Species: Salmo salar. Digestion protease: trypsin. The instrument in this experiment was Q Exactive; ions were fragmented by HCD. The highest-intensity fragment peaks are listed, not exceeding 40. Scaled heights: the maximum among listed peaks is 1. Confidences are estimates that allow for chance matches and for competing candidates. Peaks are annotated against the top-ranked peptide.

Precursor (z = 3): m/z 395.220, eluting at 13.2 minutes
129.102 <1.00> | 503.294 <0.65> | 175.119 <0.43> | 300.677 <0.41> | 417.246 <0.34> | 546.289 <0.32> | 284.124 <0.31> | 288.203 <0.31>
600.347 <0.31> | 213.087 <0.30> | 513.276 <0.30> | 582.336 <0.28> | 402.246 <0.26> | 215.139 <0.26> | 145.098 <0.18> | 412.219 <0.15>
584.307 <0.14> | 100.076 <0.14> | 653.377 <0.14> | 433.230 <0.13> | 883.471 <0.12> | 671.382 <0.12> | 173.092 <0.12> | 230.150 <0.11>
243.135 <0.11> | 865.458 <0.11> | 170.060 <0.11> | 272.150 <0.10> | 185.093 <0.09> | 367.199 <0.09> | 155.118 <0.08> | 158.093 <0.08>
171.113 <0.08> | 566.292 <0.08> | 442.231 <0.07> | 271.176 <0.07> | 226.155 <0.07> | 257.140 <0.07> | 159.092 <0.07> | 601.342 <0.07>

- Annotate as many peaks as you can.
  y1 +R (175.119), y2 +L (288.203), y3 +N (402.246), y4 +T (503.294), y5 +P (600.347), y5 2+ (300.677), y6 +A (671.382), y8 +PD (883.471), y8 2+ (442.231), b2 +AT (173.092), b5 2+ +KPD (257.140), b6 +A (584.307), y1-NH3 (158.093), y2-NH3 (271.176), y5-H2O (582.336), y6-H2O (653.377), y8-H2O (865.458), y8-H2O 2+ (433.230), b6-H2O (566.292), a2 (145.098), internal-PD-CO (185.093), internal-PD (213.087), internal-KP (226.155), internal-TK (230.150), internal-PDA (284.124), internal-KPDA (412.219)

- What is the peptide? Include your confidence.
  1) ATKPDAPTNLR: secure, 99%

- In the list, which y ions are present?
  y1, y2, y3, y4, y5, y6 and y8.